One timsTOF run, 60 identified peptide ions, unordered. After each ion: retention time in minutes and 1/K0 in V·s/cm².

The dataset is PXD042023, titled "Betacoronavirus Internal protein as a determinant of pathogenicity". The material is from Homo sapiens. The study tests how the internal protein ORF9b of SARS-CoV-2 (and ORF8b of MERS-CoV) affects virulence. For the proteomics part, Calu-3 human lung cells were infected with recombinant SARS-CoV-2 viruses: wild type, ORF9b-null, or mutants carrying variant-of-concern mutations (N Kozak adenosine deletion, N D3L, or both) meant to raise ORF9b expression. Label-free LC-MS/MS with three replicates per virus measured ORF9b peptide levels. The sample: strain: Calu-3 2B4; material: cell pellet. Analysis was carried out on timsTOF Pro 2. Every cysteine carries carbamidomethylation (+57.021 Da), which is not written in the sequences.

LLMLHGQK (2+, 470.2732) RT 16.8 min; 1/K0 = 0.845
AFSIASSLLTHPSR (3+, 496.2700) RT 37.0 min; 1/K0 = 0.831
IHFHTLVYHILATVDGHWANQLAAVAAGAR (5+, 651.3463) RT 51.0 min; 1/K0 = 0.915
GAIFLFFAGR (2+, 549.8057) RT 49.7 min; 1/K0 = 0.879
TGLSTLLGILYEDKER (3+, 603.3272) RT 49.2 min; 1/K0 = 0.900
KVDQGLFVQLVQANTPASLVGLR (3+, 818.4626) RT 50.7 min; 1/K0 = 0.977
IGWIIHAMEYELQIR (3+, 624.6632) RT 49.9 min; 1/K0 = 0.873
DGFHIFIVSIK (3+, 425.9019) RT 46.3 min; 1/K0 = 0.721
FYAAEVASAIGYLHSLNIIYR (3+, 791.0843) RT 53.0 min; 1/K0 = 0.966
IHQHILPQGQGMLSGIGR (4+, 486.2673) RT 30.8 min; 1/K0 = 0.829
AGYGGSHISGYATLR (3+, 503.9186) RT 23.1 min; 1/K0 = 0.820
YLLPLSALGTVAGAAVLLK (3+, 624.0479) RT 57.0 min; 1/K0 = 0.975
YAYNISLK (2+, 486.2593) RT 29.5 min; 1/K0 = 0.839
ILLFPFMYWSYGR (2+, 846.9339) RT 57.4 min; 1/K0 = 1.083
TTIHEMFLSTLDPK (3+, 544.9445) RT 40.1 min; 1/K0 = 0.828
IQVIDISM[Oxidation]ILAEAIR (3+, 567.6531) RT 56.4 min; 1/K0 = 0.860
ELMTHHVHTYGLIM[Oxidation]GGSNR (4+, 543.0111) RT 22.0 min; 1/K0 = 0.822
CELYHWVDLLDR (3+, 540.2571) RT 45.5 min; 1/K0 = 0.857
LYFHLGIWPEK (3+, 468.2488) RT 44.2 min; 1/K0 = 0.798
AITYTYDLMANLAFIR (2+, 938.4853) RT 53.3 min; 1/K0 = 1.234
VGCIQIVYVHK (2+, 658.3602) RT 28.2 min; 1/K0 = 0.973
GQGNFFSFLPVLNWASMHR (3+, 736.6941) RT 54.7 min; 1/K0 = 0.966
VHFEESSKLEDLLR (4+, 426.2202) RT 36.3 min; 1/K0 = 0.791
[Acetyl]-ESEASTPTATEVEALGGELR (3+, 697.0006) RT 56.0 min; 1/K0 = 0.932
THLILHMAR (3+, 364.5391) RT 16.3 min; 1/K0 = 0.734
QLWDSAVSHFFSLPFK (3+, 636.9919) RT 52.8 min; 1/K0 = 0.915
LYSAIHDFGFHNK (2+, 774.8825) RT 28.0 min; 1/K0 = 1.038
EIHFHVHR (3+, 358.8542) RT 10.2 min; 1/K0 = 0.697
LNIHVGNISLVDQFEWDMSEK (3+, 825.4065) RT 49.6 min; 1/K0 = 0.975
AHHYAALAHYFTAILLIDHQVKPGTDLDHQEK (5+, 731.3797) RT 41.2 min; 1/K0 = 1.004
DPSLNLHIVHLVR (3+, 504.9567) RT 36.6 min; 1/K0 = 0.833
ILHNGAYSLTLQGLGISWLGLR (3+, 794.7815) RT 52.3 min; 1/K0 = 1.069
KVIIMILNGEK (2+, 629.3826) RT 33.3 min; 1/K0 = 0.937
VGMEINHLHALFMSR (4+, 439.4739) RT 38.0 min; 1/K0 = 0.822
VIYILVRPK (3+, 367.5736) RT 30.2 min; 1/K0 = 0.748
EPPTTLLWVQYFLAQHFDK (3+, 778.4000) RT 55.1 min; 1/K0 = 1.000
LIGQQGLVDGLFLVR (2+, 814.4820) RT 50.4 min; 1/K0 = 1.097
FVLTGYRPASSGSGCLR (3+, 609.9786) RT 30.1 min; 1/K0 = 0.859
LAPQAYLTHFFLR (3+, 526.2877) RT 46.1 min; 1/K0 = 0.833
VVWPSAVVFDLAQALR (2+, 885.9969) RT 57.7 min; 1/K0 = 1.101
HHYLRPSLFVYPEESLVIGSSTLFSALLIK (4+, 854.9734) RT 55.2 min; 1/K0 = 1.119
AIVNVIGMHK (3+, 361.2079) RT 26.2 min; 1/K0 = 0.723
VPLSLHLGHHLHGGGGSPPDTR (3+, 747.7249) RT 20.7 min; 1/K0 = 0.943
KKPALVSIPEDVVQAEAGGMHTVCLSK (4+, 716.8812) RT 40.5 min; 1/K0 = 1.011
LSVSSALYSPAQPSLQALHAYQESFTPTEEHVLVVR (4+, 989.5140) RT 48.0 min; 1/K0 = 1.188
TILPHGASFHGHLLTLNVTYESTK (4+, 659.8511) RT 37.2 min; 1/K0 = 0.914
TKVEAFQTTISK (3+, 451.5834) RT 21.0 min; 1/K0 = 0.741
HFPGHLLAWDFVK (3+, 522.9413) RT 41.2 min; 1/K0 = 0.880
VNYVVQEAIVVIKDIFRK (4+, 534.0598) RT 55.1 min; 1/K0 = 0.828
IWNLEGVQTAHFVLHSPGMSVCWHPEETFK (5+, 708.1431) RT 45.6 min; 1/K0 = 1.006
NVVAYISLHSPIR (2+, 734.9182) RT 38.1 min; 1/K0 = 1.065
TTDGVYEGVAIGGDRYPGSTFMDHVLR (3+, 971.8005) RT 43.0 min; 1/K0 = 1.119
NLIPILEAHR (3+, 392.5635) RT 35.6 min; 1/K0 = 0.741
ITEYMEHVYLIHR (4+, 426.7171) RT 32.0 min; 1/K0 = 0.749
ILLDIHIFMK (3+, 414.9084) RT 46.9 min; 1/K0 = 0.778
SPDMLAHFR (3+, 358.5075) RT 26.3 min; 1/K0 = 0.724
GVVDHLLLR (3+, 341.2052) RT 33.6 min; 1/K0 = 0.720
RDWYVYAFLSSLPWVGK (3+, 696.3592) RT 55.2 min; 1/K0 = 0.942
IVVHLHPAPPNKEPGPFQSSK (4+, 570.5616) RT 24.8 min; 1/K0 = 0.876
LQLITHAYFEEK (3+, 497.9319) RT 34.7 min; 1/K0 = 0.830